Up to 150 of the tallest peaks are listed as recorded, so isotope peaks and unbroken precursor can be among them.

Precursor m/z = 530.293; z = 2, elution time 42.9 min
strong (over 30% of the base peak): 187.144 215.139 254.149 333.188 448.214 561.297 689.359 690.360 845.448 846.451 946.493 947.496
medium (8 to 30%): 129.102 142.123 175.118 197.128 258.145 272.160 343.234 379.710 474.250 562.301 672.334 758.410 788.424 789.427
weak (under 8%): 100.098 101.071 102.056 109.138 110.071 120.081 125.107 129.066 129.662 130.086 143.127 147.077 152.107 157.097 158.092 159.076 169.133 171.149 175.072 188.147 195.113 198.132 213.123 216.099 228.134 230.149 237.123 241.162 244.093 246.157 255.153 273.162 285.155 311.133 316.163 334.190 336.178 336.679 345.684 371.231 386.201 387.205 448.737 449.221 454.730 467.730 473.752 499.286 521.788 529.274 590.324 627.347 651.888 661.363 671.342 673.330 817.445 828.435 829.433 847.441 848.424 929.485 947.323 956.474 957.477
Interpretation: ITGVQIDSAR
Certainty: near certain
Chemical formula: C44H78N14O16
Calculated monoisotopic mass: 1058.5720 Da
Share of listed intensity explained: 85%
Backbone bonds with an ion: 9 of 9
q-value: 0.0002
From protein: Male fertility factor kl5 (kl-5, Q5LJN5)
Protein positions: 3735-3744
Species: Drosophila melanogaster
Measured neutral mass: 1058.571 Da
Order taken from the database: none
Fragment matches: 101.07 is imm Q, 129.10 is internal-GV-CO, 157.10 is internal-GV, 158.09 is y1-NH3, 159.08 is internal-TG, 175.12 is y1, 187.14 is a2, 188.15 is a2 iso1, 197.13 is b2-H2O, 198.13 is b2-H2O iso1, 215.14 is b2, 228.13 is internal-VQ, 246.16 is y2, 254.15 is b3-H2O, 255.15 is b3-H2O iso1, 258.15 is internal-TGV, 272.16 is b3, 273.16 is b3 iso1, 285.16 is internal-GVQ, 316.16 is y3-NH3, 333.19 is y3, 334.19 is y3 iso1, 336.18 is y6-H2O++, 343.23 is a4, 371.23 is b4, 386.20 is y7-NH3++, 448.21 is y4, 449.22 is y4 iso1, 473.75 is y9++, 499.29 is b5, 561.30 is y5, 562.30 is y5 iso1, 671.34 is y6-H2O, 672.33 is y6-NH3, 689.36 is y6, 690.36 is y6 iso1, 788.42 is y7, 789.43 is y7 iso1, 845.45 is y8, 846.45 is y8 iso1, 946.49 is y9, 947.50 is y9 iso1

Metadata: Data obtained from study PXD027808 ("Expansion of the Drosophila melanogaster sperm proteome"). The sample was sourced from Drosophila melanogaster. Conditions of this sample: strain: w1118; material: sperm from seminal vesicles; time: 7 days old; medium: cornmeal medium. Enzyme: trypsin. The peptides were measured on Q Exactive.